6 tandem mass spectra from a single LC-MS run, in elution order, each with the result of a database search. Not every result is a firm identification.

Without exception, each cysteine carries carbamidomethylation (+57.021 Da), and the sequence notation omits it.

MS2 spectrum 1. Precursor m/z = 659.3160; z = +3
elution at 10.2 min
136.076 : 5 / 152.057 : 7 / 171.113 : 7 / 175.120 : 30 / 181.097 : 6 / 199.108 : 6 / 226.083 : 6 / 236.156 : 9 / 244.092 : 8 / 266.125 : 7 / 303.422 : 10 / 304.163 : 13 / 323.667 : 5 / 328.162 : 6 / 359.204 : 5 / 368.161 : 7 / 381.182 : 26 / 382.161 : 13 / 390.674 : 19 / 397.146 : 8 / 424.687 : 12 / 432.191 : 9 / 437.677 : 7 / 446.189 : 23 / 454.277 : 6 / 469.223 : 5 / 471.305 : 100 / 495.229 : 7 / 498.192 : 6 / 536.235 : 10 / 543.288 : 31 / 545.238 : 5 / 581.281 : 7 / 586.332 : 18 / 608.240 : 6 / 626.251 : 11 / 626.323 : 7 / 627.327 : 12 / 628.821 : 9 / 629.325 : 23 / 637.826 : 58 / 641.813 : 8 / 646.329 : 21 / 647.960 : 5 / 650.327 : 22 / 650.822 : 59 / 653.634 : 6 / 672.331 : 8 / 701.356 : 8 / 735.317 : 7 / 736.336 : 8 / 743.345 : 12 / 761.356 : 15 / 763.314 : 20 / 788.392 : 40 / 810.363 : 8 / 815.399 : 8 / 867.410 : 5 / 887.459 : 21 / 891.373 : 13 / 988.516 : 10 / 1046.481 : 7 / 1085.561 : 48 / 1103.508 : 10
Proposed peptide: [+43.0058]-SEHTQHQPTVSDDPKAR (85%)
Bonds covered: 12 of 16
Protein match: DUF3386 family protein (NITINOP_3026, A0A0S4KXS5)
Fragment assignments:
| m/z | ion |
|---|---|
| 175.120 | y1 |
| 471.305 | y4 |
| 236.156 | y4^2 |
| 586.332 | y5 |
| 701.356 | y6 |
| 788.392 | y7 |
| 887.459 | y8 |
| 988.516 | y9 |
| 1085.561 | y10 |
| 543.288 | y10^2 |
| 397.146 | b3 |
| 498.192 | b4 |
| 626.251 | b5 |
| 763.314 | b6 |
| 382.161 | b6^2 |
| 891.373 | b7 |
| 446.189 | b7^2 |
| 545.238 | b9^2 |
| 454.277 | y4-NH3 |
| 608.240 | b5-H2O |
| 437.677 | b7-NH3^2 |
| 536.235 | b9-H2O^2 |
| 735.317 | a6 |
| 653.634 | precursor-NH3^3 |
| 171.113 | int PT-CO |
| 181.097 | int PT-H2O |
| 199.108 | int PT |
| 266.125 | int QH |
| 495.229 | int TQHQ |

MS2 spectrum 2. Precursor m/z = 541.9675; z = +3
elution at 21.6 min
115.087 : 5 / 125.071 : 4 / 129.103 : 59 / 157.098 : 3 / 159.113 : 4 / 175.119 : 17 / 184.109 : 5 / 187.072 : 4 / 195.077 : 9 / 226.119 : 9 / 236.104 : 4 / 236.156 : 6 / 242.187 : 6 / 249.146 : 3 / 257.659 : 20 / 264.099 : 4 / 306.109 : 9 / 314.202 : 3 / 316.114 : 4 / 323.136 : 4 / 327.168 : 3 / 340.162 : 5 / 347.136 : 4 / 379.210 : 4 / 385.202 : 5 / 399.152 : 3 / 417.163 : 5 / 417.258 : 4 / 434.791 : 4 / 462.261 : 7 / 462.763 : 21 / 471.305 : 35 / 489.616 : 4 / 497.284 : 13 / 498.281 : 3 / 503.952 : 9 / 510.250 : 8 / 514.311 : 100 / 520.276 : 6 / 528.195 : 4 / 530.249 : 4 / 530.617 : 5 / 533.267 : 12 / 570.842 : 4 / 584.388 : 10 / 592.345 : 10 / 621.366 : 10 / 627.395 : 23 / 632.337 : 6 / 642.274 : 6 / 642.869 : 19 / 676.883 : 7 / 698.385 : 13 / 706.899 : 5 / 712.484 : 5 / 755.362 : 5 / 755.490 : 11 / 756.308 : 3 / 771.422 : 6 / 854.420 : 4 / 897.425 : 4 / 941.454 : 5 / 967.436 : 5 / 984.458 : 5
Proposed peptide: NPQTGEEIKIPAK[+43.0058]R (85%)
Bonds covered: 10 of 13
Protein match: Viral histone-like protein (hup, A0A0S4KRD7)
Fragment assignments:
| m/z | ion |
|---|---|
| 175.119 | y1 |
| 417.258 | y3 |
| 514.311 | y4 |
| 257.659 | y4^2 |
| 627.395 | y5 |
| 314.202 | y5^2 |
| 755.490 | y6 |
| 434.791 | y7^2 |
| 592.345 | y10^2 |
| 642.869 | y11^2 |
| 706.899 | y12^2 |
| 503.952 | y13^3 |
| 340.162 | b3 |
| 497.284 | y4-NH3 |
| 249.146 | y4-NH3^2 |
| 698.385 | y12-NH3^2 |
| 195.077 | b2-NH3 |
| 323.136 | b3-NH3 |
| 184.109 | a2 |
| 187.072 | int GE |
| 226.119 | int PQ |
| 242.187 | int IK |
| 316.114 | int GEE |
| 327.168 | int PQT |
| 417.163 | int TGEE |
| 642.274 | int PQTGEE |

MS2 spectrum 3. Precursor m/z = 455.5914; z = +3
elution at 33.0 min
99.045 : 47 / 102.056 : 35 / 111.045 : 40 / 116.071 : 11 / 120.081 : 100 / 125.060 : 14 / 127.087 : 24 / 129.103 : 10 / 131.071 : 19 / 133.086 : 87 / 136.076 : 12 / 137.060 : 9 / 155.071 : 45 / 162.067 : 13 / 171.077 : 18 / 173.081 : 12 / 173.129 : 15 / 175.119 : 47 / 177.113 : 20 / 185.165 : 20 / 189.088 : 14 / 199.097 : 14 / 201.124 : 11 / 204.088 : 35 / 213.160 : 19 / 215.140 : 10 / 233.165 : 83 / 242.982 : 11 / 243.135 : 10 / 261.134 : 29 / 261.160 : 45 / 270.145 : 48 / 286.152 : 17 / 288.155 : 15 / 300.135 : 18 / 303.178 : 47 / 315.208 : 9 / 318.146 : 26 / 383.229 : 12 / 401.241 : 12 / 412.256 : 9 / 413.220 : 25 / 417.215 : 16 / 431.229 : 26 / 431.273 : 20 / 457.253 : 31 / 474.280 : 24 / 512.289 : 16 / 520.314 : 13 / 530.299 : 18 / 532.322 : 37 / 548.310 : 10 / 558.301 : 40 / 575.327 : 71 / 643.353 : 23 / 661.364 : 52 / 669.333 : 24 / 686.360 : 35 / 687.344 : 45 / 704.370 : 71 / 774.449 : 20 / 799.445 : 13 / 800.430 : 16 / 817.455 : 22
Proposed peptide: LFSTVIETK[+43.0058]QR (90%)
Bonds covered: 7 of 10
Protein match: Lipoprotein (NITINOP_0329, A0A0S4KPP4)
Fragment assignments:
| m/z | ion |
|---|---|
| 175.119 | y1 |
| 303.178 | y2 |
| 474.280 | y3 |
| 575.327 | y4 |
| 704.370 | y5 |
| 817.455 | y6 |
| 261.160 | b2 |
| 548.310 | b5 |
| 286.152 | y2-NH3 |
| 457.253 | y3-NH3 |
| 558.301 | y4-NH3 |
| 686.360 | y5-H2O |
| 687.344 | y5-NH3 |
| 799.445 | y6-H2O |
| 800.430 | y6-NH3 |
| 431.229 | b4-H2O |
| 530.299 | b5-H2O |
| 233.165 | a2 |
| 520.314 | a5 |
| 171.077 | int ST-H2O |
| 173.129 | int TV-CO |
| 185.165 | int VI-CO |
| 189.088 | int ST |
| 201.124 | int TV |
| 213.160 | int VI |
| 215.140 | int IE-CO |
| 243.135 | int IE |
| 270.145 | int STV-H2O |
| 288.155 | int STV |
| 401.241 | int STVI |
| 102.056 | immonium E |
| 120.081 | immonium F |

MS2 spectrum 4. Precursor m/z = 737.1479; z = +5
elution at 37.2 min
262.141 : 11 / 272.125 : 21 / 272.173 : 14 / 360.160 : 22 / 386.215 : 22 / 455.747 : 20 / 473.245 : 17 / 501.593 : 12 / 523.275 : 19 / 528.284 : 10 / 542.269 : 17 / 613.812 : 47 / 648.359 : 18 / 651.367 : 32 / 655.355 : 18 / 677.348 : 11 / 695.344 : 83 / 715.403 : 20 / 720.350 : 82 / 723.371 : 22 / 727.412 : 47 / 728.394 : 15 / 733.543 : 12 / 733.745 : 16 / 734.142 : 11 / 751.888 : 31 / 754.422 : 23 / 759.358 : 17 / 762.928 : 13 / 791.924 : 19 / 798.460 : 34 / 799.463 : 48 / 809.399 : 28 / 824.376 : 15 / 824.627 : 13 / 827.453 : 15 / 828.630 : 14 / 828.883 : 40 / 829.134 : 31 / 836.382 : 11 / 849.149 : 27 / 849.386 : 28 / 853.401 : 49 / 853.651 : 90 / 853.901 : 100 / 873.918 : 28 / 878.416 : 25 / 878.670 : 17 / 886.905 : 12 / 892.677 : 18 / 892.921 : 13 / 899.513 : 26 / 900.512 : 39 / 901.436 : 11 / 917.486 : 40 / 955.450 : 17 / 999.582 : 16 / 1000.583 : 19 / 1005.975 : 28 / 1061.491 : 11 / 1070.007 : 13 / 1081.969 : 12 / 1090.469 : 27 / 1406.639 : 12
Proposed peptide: N[+0.9840]GVVMRVEQNYDHQTYEDLYGNRGTFAHNPR (85%)
Bonds covered: 14 of 30
Protein match: Nitrite oxidoreductase, alpha subunit (nxrA, A0A0S4KRS1)
Fragment assignments:
| m/z | ion |
|---|---|
| 272.173 | y2 |
| 386.215 | y3 |
| 523.275 | y4 |
| 262.141 | y4^2 |
| 528.284 | y9^2 |
| 613.812 | y11^2 |
| 695.344 | y12^2 |
| 751.888 | y13^2 |
| 501.593 | y13^3 |
| 809.399 | y14^2 |
| 873.918 | y15^2 |
| 955.450 | y16^2 |
| 1005.975 | y17^2 |
| 1070.007 | y18^2 |
| 759.358 | y19^3 |
| 272.125 | b3 |
| 1406.639 | b12 |
| 836.382 | b14^2 |
| 886.905 | b15^2 |
| 1090.469 | b18^2 |
| 1061.491 | y18-NH3^2 |
| 1081.969 | b18-NH3^2 |
| 733.543 | precursor-H2O^5 |
| 733.745 | precursor-NH3^5 |

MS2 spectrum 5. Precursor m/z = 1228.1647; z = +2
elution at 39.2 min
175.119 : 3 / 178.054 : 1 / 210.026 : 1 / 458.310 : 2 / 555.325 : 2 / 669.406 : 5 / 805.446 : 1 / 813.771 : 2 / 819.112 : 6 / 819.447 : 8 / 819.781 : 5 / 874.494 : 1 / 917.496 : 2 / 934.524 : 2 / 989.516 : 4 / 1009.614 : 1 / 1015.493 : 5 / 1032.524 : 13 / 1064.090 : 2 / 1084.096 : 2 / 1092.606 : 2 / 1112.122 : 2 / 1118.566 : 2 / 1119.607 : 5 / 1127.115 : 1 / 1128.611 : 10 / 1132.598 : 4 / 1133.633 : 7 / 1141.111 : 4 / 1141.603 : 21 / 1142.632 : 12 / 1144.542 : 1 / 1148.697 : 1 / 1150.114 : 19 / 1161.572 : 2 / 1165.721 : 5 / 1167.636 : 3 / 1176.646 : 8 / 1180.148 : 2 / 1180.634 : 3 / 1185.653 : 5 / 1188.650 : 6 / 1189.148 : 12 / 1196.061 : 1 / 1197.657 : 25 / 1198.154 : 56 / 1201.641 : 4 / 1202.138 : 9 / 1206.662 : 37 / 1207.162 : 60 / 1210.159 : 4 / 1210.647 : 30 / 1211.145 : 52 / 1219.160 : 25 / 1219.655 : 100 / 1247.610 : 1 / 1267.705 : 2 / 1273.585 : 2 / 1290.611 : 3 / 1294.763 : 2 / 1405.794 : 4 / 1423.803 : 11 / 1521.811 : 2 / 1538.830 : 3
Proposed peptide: [+43.0058]-EVPGVHVRDEEGLGIRPNIGIR (40%)
Fragment assignments:
| m/z | ion |
|---|---|
| 175.119 | y1 |
| 458.310 | y4 |
| 669.406 | y6 |
| 1165.721 | y11 |
| 1294.763 | y12 |
| 1423.803 | y13 |
| 1538.830 | y14 |
| 1092.606 | y20^2 |
| 917.496 | b8 |
| 1032.524 | b9 |
| 1161.572 | b10 |
| 1290.611 | b11 |
| 1141.111 | b21^2 |
| 555.325 | y5-NH3 |
| 1148.697 | y11-NH3 |
| 1405.794 | y13-H2O |
| 1521.811 | y14-NH3 |
| 1084.096 | y20-NH3^2 |
| 1133.633 | y21-NH3^2 |
| 1015.493 | b9-NH3 |
| 1144.542 | b10-NH3 |
| 1273.585 | b11-NH3 |
| 1132.598 | b21-NH3^2 |
| 1219.160 | precursor-H2O^2 |
| 1219.655 | precursor-NH3^2 |

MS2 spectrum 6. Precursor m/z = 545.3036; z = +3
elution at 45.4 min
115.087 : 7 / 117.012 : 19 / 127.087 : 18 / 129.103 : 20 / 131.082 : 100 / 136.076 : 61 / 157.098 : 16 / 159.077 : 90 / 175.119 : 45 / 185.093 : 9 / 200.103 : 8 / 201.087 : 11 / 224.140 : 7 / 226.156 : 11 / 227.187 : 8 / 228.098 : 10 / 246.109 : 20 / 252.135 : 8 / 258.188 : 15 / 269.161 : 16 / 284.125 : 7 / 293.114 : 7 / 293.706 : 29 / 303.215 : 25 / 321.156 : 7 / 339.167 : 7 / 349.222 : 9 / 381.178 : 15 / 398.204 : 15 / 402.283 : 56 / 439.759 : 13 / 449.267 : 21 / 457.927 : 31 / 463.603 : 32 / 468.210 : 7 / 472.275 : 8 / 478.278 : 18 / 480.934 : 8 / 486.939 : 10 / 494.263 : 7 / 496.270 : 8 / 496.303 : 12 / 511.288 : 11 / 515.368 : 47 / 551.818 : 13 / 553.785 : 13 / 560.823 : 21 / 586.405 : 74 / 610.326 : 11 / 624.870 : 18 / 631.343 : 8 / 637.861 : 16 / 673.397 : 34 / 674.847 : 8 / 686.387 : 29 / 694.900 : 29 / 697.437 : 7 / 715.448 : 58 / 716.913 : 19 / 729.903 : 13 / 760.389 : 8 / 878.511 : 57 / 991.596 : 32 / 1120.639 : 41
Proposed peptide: SASPK[+43.0058]ELYEALVKR (50%); [+43.0058]-SASPKELYEALVKR (35%)
The fragments leave the site open.
Protein match: Hydroxylamine dehydrogenase (hao, A0A0S4KTM8)
Fragment assignments for the first candidate:
| m/z | ion |
|---|---|
| 175.119 | y1 |
| 303.215 | y2 |
| 402.283 | y3 |
| 515.368 | y4 |
| 258.188 | y4^2 |
| 586.405 | y5 |
| 293.706 | y5^2 |
| 715.448 | y6 |
| 878.511 | y7 |
| 439.759 | y7^2 |
| 991.596 | y8 |
| 496.303 | y8^2 |
| 1120.639 | y9 |
| 560.823 | y9^2 |
| 694.900 | y11^2 |
| 463.603 | y11^3 |
| 159.077 | b2 |
| 246.109 | b3 |
| 697.437 | y6-H2O |
| 349.222 | y6-H2O^2 |
| 551.818 | y9-H2O^2 |
| 637.861 | y10-NH3^2 |
| 686.387 | y11-NH3^2 |
| 729.903 | y12-NH3^2 |
| 228.098 | b3-H2O |
| 131.082 | a2 |
| 157.098 | int SP-CO |
| 185.093 | int SP |
| 201.087 | int EA |
| 269.161 | int PK[+43.0058] |
| 293.114 | int YE |
| 398.204 | int PK[+43.0058]E |
| 511.288 | int PK[+43.0058]EL |
| 136.076 | immonium Y |

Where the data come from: The origin of the sample is Candidatus Nitrospira inopinata. Cleavage enzyme: trypsin. Spectra were recorded on Q Exactive HF using HCD fragmentation.